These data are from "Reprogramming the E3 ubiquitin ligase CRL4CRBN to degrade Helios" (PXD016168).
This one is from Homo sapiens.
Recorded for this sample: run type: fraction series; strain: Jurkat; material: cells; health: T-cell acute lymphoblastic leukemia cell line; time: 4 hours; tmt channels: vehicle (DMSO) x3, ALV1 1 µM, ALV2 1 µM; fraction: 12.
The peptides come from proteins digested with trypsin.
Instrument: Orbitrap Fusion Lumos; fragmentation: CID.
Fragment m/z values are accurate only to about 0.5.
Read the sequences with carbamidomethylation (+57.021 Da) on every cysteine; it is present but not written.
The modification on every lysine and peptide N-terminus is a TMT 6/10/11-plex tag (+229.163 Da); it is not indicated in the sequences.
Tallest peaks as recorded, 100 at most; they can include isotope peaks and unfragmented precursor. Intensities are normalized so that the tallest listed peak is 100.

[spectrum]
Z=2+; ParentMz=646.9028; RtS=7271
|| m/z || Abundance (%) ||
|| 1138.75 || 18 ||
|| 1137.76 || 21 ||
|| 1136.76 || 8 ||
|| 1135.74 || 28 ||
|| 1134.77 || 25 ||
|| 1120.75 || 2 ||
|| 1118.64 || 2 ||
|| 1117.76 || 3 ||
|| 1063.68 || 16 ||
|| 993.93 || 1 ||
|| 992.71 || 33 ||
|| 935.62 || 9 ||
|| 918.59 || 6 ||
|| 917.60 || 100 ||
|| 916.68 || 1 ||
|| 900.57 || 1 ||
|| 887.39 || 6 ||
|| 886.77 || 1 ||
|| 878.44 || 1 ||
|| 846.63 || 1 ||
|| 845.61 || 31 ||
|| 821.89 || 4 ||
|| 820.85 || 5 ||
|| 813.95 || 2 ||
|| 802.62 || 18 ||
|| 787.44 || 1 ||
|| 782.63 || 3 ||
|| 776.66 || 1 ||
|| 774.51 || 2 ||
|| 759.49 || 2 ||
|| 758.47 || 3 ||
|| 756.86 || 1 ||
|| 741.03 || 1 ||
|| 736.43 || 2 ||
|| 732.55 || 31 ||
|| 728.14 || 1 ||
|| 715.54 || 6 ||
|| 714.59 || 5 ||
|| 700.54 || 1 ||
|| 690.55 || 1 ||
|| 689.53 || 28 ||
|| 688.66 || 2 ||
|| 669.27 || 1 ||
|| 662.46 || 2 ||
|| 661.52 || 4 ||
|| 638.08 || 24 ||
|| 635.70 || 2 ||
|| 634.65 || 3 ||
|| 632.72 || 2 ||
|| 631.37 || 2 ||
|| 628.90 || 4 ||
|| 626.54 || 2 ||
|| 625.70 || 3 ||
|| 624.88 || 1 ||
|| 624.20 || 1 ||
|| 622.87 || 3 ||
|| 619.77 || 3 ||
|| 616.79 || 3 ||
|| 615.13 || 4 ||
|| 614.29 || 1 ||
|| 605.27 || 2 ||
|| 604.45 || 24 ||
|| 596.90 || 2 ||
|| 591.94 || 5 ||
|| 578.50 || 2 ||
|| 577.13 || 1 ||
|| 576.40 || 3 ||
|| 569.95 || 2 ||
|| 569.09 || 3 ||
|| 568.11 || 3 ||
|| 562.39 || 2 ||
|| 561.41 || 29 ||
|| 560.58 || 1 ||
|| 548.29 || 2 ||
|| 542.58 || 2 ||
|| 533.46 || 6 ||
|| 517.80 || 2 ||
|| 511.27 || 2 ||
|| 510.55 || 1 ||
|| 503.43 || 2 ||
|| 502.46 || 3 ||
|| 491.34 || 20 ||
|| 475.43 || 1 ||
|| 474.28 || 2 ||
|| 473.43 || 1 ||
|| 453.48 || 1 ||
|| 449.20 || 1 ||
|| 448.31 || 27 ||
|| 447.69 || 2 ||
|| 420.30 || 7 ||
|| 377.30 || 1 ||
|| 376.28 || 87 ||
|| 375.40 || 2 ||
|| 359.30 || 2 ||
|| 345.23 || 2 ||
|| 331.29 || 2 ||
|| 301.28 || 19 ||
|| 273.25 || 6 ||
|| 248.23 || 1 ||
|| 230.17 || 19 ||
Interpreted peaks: a1 = 273.25; b1 = 301.28; y1 = 376.28; y1 M+1 = 377.30; a2 = 420.30; b2 = 448.31; b2 M+1 = 449.20; y2 = 491.34; a3 = 533.46; b3 = 561.41; b3 M+1 = 562.39; y3 = 604.45; y3 M+1 = 605.27; parent-H2O++ = 638.08; a4 = 661.52; b4 = 689.53; b4 M+1 = 690.55; y4-H2O = 714.59; y4-NH3 = 715.54; y4 = 732.55; b5 = 802.62; y5 = 845.61; y5 M+1 = 846.63; b6 = 917.60; b6 M+1 = 918.59; y6 = 992.71
Assignment: AFLQLDK [0.99]
Mods: only the fixed ones; Monoisotopic mass: 1291.7906 Da; Share of listed intensity explained: 65%; Backbone bonds with an ion: 6 of 6; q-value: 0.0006; Measured neutral mass: 1291.791 Da; Residues whose order the peaks leave open: none